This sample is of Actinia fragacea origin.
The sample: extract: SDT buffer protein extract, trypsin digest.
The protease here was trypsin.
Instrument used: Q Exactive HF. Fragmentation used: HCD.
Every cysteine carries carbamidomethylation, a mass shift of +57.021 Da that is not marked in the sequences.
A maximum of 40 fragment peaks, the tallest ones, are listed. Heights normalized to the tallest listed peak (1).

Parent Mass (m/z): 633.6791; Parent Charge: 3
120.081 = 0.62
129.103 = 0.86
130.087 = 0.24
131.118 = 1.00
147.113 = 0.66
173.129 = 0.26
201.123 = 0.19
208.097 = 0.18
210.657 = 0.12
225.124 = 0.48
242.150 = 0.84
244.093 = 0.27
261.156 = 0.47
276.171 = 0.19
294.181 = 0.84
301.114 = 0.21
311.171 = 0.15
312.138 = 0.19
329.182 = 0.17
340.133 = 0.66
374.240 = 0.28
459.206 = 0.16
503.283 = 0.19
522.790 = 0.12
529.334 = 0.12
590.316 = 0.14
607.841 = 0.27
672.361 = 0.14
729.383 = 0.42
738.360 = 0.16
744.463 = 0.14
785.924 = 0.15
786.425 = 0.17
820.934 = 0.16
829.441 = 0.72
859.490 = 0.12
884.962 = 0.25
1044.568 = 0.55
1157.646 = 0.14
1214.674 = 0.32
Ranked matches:
- LQSLNEGLGQDKLELNK, probability 99%
PTMs: none
Chemical formula: C81H139N23O29
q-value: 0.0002
Order taken from the database: L1-Q2, G9-Q10, K12-L13
Matched peaks: 129.103 [y1-18], 242.150 [b2], 829.441 [y15^2+], 147.113 [y1], 1044.568 [y9], 225.124 [b2-17], 261.156 [y2], 729.383 [y13^2+], 1214.674 [y11], 374.240 [y3], 607.841 [y11^2+], 244.093 [int NE], 173.129 [int SL-28], 884.962 [y16-17^2+], 130.087 [y1-17], 301.114 [int NEG], 201.123 [int SL], 503.283 [y4], 786.425 [y14^2+ M+1], 329.182 [b3], 820.934 [y15-17^2+], 311.171 [b3-18], 785.924 [y14^2+], 744.463 [y6], 1157.646 [y10], 672.361 [y12^2+], 522.790 [y9^2+], 859.490 [y7]